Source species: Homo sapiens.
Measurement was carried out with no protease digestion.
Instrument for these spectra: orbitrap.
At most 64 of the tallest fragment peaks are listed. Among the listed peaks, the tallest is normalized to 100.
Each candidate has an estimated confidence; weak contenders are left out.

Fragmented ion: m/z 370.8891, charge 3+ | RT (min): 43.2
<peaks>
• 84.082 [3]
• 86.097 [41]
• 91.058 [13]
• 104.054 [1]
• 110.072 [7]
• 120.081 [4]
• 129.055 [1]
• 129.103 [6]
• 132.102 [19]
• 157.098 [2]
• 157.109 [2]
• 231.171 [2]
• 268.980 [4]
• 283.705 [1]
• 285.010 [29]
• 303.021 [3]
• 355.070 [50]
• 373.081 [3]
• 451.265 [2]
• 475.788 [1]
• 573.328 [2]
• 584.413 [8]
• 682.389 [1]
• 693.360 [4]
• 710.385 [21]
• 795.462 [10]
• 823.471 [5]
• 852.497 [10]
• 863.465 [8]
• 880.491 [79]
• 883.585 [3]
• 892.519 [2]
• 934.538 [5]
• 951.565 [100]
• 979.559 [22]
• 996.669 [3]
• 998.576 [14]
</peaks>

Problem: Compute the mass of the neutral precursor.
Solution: Mass (neutral) 1109.645 Da, computed as (m/z − 1.00728) × 3.

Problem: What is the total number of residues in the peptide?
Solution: It has 9 residues.

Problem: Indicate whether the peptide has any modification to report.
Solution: No, nothing to report.

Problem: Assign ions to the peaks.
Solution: 951.565 = a8, 880.491 = b7, 86.097 = immonium L/I, 979.559 = b8, 710.385 = b5, 132.102 = y1, 852.497 = a7, 863.465 = b7-NH3, 110.072 = immonium H, 129.103 = GV-CO internal, 823.471 = b6, 693.360 = b5-NH3, 573.328 = b4, 231.171 = y2, 157.098 = GV internal, 682.389 = a5

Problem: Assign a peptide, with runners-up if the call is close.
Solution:
  RPYRHIGVL | very strong, 99%

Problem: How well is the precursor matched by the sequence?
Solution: Theoretical m/z = 370.8892, thus error = -0.3 ppm.

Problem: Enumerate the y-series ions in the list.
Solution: y1 and y2.

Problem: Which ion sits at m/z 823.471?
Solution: It is b6 at m/z 823.471: the first 6 residues (RPYRHI), charge 1+.

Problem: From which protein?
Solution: Phosphorylase b kinase regulatory subunit alpha, liver isoform (PHKA2, P46019), residues 497 to 505.